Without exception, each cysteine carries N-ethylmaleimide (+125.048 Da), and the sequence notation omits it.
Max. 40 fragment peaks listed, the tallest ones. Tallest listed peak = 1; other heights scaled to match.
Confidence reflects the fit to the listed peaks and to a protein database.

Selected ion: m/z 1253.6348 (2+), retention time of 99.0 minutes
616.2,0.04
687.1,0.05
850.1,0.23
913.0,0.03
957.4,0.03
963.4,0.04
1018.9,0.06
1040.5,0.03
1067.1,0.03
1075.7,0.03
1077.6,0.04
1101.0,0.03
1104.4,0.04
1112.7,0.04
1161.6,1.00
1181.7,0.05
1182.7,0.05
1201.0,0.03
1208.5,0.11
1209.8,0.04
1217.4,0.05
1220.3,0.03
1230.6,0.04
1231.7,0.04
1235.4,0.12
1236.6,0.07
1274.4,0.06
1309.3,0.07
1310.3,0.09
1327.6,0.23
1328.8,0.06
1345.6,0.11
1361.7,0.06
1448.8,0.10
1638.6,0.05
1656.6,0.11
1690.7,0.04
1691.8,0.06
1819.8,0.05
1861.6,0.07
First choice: GTIAVNENMQSSIPTIYAGGDIVR
Assignment confidence: 0.90
Formula: C107H176N30O37S | Monoisotopic mass: 2505.2533 Da | Error: +0.7 ppm | Matched intensity: 59% | Bond coverage: 7 of 23 | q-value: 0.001 | Measured neutral mass: 2505.255 Da
Peaks accounted for: [(616.2, "y(6)"), (850.1, "y(8)"), (963.4, "y(9)"), (1161.6, "y(11)"), (1361.7, "y(13)"), (1448.8, "y(14)"), (1345.6, "b(13)"), (1656.6, "b(16)"), (1819.8, "b(17)"), (1690.7, "y(16)-NH3"), (1040.5, "b(10)-H2O"), (1327.6, "b(13)-H2O"), (1638.6, "b(16)-H2O")]

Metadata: Proteins were subjected to digestion with trypsin. Spectra were acquired by CID fragmentation; the instrument was Orbitrap Fusion Lumos. Fragment m/z values are accurate only to about 0.5.